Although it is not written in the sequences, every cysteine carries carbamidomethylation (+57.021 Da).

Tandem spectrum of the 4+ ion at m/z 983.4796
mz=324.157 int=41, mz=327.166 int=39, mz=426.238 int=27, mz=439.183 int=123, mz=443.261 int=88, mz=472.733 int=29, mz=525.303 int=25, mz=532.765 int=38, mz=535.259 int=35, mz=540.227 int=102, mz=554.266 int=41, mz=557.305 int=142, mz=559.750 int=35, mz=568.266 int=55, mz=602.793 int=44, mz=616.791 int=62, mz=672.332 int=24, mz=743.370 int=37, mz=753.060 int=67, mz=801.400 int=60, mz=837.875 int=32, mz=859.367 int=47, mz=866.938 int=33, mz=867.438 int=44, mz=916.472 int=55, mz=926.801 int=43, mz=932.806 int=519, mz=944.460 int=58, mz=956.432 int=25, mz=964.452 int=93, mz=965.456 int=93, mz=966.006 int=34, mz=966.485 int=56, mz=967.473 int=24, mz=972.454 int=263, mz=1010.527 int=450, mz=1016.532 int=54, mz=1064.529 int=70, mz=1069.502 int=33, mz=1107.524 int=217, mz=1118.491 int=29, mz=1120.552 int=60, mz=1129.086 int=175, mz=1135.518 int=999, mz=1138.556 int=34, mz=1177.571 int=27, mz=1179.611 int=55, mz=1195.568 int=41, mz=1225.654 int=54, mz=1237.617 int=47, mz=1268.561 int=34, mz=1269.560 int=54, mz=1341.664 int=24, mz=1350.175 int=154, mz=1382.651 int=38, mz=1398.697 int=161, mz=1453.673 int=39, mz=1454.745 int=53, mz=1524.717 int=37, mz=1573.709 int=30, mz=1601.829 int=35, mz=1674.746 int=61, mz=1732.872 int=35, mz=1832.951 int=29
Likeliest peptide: GNPGDRDFIYPPEDTPQTVVMFTQSKPGLADNPQAK
Match probability: 99%
Next best: -
Modified residues: none; Calculated monoisotopic mass: 3929.8894 Da; Bond coverage: 17 of 35; Order not fixed by the main ion series: G1-F8, P12-D14, P16-Q17, F22-Q24, S25-K26, P27-L29, P33-K36
Fragment assignments:
mz=324.157 int=41 internal PPE, mz=327.166 int=39 internal TPQ, mz=426.238 int=27 y4-NH3, mz=439.183 int=123 internal PPED, mz=443.261 int=88 y4, mz=472.733 int=29 n/a, mz=525.303 int=25 internal PQTVV, mz=532.765 int=38 n/a, mz=535.259 int=35 n/a, mz=540.227 int=102 internal PPEDT, mz=554.266 int=41 n/a, mz=557.305 int=142 y5, mz=559.750 int=35 b10-NH3++, mz=568.266 int=55 b10++, mz=602.793 int=44 n/a, mz=616.791 int=62 b11++, mz=672.332 int=24 y6, mz=743.370 int=37 y7, mz=753.060 int=67 y21+++, mz=801.400 int=60 n/a, mz=837.875 int=32 b15++, mz=859.367 int=47 b8, mz=866.938 int=33 y16++, mz=867.438 int=44 y16++ 13C, mz=916.472 int=55 y17++, mz=926.801 int=43 n/a, mz=932.806 int=519 y26+++, mz=944.460 int=58 a9, mz=956.432 int=25 n/a, mz=964.452 int=93 n/a, mz=965.456 int=93 n/a, mz=966.006 int=34 y18++, mz=966.485 int=56 n/a, mz=967.473 int=24 n/a, mz=972.454 int=263 b9, mz=1010.527 int=450 y10, mz=1016.532 int=54 y19++, mz=1064.529 int=70 n/a, mz=1069.502 int=33 n/a, mz=1107.524 int=217 a10, mz=1118.491 int=29 b10-NH3, mz=1120.552 int=60 n/a, mz=1129.086 int=175 y21++, mz=1135.518 int=999 b10, mz=1138.556 int=34 n/a, mz=1177.571 int=27 n/a, mz=1179.611 int=55 y22++, mz=1195.568 int=41 n/a, mz=1225.654 int=54 y12, mz=1237.617 int=47 n/a, mz=1268.561 int=34 n/a, mz=1269.560 int=54 n/a, mz=1341.664 int=24 y25-NH3++, mz=1350.175 int=154 y25++, mz=1382.651 int=38 n/a, mz=1398.697 int=161 y26++, mz=1453.673 int=39 n/a, mz=1454.745 int=53 n/a, mz=1524.717 int=37 n/a, mz=1573.709 int=30 n/a, mz=1601.829 int=35 y15, mz=1674.746 int=61 b15, mz=1732.872 int=35 y16, mz=1832.951 int=29 n/a

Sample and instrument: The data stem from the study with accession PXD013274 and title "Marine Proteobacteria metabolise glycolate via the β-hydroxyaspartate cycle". Material from Paracoccus denitrificans PD1222 was analysed. Experimental condition: strain: PD1222; material: cells; time: mid-exponential phase; extract: SDS lysate, tryptic peptides (SP3). Proteins were proteolysed with trypsin. Spectra were acquired on Q Exactive.